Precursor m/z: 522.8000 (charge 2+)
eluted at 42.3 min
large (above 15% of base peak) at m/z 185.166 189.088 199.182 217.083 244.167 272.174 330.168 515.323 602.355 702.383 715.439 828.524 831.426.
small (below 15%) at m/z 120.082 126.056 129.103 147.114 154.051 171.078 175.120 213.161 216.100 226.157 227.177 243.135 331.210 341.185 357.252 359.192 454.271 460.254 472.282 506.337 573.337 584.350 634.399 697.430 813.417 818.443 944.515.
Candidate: SQ[+0.9840]ILSGTLPK
Match probability: 45%
Other possibilities: SQ[+0.9840]LLSGTLPK [45%]
Annotated peaks (best match): 217.08 b2; 715.44 y7; 602.36 y6; 244.17 y2; 189.09 a2; 828.52 y8; 330.17 b3; 199.18 IL-CO internal; 515.32 y5; 147.11 y1; 227.18 IL internal; 226.16 y2-H2O; 129.10 y1-H2O; 357.25 y3; 243.14 Q[+0.9840]I internal; 697.43 y7-H2O; 584.35 y6-H2O

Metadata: Sample source (organism): Homo sapiens. Proteolysis was carried out with trypsin. Which fragmentation method? HCD.